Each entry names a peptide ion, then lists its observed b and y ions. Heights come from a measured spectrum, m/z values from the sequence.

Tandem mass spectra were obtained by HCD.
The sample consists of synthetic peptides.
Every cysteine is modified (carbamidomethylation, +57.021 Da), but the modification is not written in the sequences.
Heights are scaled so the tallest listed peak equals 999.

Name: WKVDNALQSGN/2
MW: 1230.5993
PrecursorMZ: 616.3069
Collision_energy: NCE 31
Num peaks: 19
133.0608 999 y1
190.0822 370 y2
277.1143 427 y3
315.1815 143 b2
357.6821 41 b6(2+)
405.1729 185 y4
414.2500 83 b3
478.2534 32 b8(2+)
518.2569 64 y5
521.7695 23 b9(2+)
529.2769 90 b4
550.2802 15 b10(2+)
643.3198 69 b5
714.3569 355 b6
827.4410 373 b7
955.4996 272 b8
1042.5316 97 b9
1045.5272 44 y10
1099.5531 88 b10

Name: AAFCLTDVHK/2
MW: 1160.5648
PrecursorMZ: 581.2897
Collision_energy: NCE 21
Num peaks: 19
143.0815 66 b2
147.1128 111 y1
284.1717 102 y2
290.1499 102 b3
383.2401 63 y3
436.7184 109 y7(2+)
450.1806 80 b4
498.2671 96 y4
510.2526 999 y8(2+)
545.7711 140 y9(2+)
563.2646 70 b5
599.3148 266 y5
664.3123 35 b6
712.3988 256 y6
779.3392 25 b7
872.4294 330 y7
878.4077 50 b8
1015.4666 130 b9
1019.4979 153 y8

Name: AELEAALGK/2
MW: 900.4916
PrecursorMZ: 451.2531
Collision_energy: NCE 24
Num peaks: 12
147.1128 104 y1
201.0870 756 b2
204.1343 98 y2
314.1711 112 b3
317.2183 108 y3
351.2133 160 y7(2+)
388.2554 108 y4
459.2926 282 y5
585.2878 29 b6
588.3351 552 y6
701.4192 999 y7
830.4618 78 y8

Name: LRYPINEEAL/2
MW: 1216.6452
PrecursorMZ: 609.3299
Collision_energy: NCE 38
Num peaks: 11
132.1019 694 y1
203.1390 436 y2
270.1924 320 b2
433.2558 422 b3
443.7427 140 b7(2+)
530.3085 77 b4
643.3926 747 b5
757.4355 813 b6
886.4781 999 b7
1015.5208 770 b8
1086.5579 131 b9

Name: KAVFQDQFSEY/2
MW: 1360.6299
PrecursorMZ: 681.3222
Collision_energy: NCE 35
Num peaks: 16
182.0812 999 y1
200.1394 62 b2
287.6710 22 b5(2+)
299.2078 349 b3
311.1237 55 y2
345.1845 51 b6(2+)
398.1558 33 y3
409.2138 26 b7(2+)
446.2762 251 b4
526.2640 31 b9(2+)
574.3348 231 b5
689.3617 316 b6
817.4203 488 b7
964.4887 210 b8
1051.5208 154 b9
1180.5634 78 b10

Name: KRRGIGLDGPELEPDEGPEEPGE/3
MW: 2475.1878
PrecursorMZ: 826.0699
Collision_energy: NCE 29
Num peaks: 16
148.0604 91 y1
205.0819 119 y2
302.1347 951 y3
448.7749 105 b8(2+)
590.3333 56 b11(2+)
646.8753 32 b12(2+)
711.3966 369 b13(2+)
759.9230 46 b14(2+)
817.4365 365 b15(2+)
881.9578 191 b16(2+)
896.5425 170 b8
910.4685 233 b17(2+)
958.9949 33 b18(2+)
1023.5162 254 b19(2+)
1088.0375 999 b20(2+)
1174.5537 47 y22(2+)

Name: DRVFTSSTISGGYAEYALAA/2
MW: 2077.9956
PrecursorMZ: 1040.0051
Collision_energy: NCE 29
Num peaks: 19
161.0921 166 y2
274.1761 126 y3
518.2722 127 b4
604.7990 170 b12(2+)
619.3198 184 b5
686.3306 285 b13(2+)
706.3519 164 b6
721.8492 465 b14(2+)
786.3704 797 b15(2+)
793.3839 117 b7
867.9021 231 b16(2+)
894.4316 532 b8
903.4207 326 b17(2+)
1007.5156 999 b9
1094.5476 224 b10
1151.5691 139 b11
1208.5906 282 b12
1371.6539 237 b13
1442.6910 130 b14

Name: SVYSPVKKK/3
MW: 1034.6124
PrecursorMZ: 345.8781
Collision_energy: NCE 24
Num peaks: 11
147.1128 117 y1
187.1077 212 b2
275.2078 52 y2
300.2156 473 y5(2+)
343.7316 189 y6(2+)
403.3027 38 y3
425.2633 999 y7(2+)
474.7975 95 y8(2+)
502.3712 19 y4
599.4239 675 y5
686.4559 148 y6

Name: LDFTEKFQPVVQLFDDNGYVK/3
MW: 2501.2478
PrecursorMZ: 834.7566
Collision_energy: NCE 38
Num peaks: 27
147.1128 360 y1
229.1183 839 b2
246.1812 421 y2
376.1867 266 b3
409.2445 232 y3
466.2660 415 y4
477.2344 180 b4
479.2193 33 y8(2+)
505.2531 179 b8(2+)
553.7795 201 b9(2+)
580.3090 584 y5
603.3137 77 b10(2+)
606.2770 219 b5
695.3359 485 y6
734.3719 179 b6
747.3854 27 y13(2+)
810.3629 635 y7
881.4404 399 b7
957.4312 999 y8
1009.4989 857 b8
1070.5153 498 y9
1106.5516 27 b9
1198.5739 175 y10
1205.6201 169 b10
1297.6423 230 y11
1304.6885 92 b11
1493.7634 54 y13

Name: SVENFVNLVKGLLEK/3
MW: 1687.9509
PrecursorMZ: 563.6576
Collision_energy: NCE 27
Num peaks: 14
147.1128 25 y1
187.1077 234 b2
276.1554 16 y2
316.1503 23 b3
507.3213 61 y9(2+)
556.8555 76 y10(2+)
559.3450 18 y5
630.3897 111 y11(2+)
687.4112 242 y12(2+)
751.9325 999 y13(2+)
786.5084 18 y7
899.5924 13 y8
1013.6354 51 y9
1112.7037 15 y10